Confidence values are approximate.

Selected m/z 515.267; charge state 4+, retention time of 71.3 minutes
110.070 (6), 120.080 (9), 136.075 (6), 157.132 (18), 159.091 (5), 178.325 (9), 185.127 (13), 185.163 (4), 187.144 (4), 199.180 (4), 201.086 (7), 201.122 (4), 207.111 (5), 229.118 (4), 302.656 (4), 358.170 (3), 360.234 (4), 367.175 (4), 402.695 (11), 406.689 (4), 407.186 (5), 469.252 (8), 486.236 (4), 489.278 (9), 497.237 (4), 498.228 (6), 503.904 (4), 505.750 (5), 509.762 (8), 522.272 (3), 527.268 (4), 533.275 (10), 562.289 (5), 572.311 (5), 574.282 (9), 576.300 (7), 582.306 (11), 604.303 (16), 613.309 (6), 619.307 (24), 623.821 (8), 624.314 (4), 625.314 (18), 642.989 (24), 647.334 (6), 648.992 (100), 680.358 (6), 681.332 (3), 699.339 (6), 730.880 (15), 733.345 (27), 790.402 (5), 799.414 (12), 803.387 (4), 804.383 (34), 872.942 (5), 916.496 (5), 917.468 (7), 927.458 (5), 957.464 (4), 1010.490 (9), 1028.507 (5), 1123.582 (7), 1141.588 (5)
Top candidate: IAEFHTLVETLAEDEGRK
Match probability: 99%
Bond coverage: 15 of 17
Fragment assignments:
110.070: immonium H
120.080: immonium F
157.132: a2
185.127: b2
201.086: internal AE
201.122: internal VE-CO
229.118: internal VE
302.656: y5^2
358.170: y6-H2O^2
360.234: y3
367.175: y6^2
402.695: y7^2
489.278: y4
509.762: y9^2
533.275: y14^3
562.289: b10-H2O^2
574.282: y10^2
582.306: y15^3
604.303: y5
623.821: y11^2
625.314: y16^3
648.992: y17^3
680.358: y12^2
681.332: b6-H2O
699.339: b6
730.880: y13^2
733.345: y6
790.402: y14-H2O^2
799.414: y14^2
804.383: y7
872.942: y15^2
917.468: y8
1123.582: b10-H2O
1141.588: b10

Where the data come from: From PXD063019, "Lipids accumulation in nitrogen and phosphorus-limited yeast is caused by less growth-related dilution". Organisms in this study: Yarrowia lipolytica and Rhodotorula toruloides. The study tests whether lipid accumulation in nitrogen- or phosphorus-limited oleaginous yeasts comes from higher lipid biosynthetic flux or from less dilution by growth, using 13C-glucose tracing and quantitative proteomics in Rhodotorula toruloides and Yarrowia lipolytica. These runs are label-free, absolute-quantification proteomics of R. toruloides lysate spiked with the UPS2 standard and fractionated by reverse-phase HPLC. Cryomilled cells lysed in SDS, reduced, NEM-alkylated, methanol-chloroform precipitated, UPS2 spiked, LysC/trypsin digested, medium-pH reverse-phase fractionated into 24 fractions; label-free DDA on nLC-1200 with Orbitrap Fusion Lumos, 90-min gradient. Experimental condition: strain: IFO0880; material: cells; method: label-free data-dependent acquisition, Orbitrap Fusion Lumos. Digest: trypsin. The fragments were produced by HCD.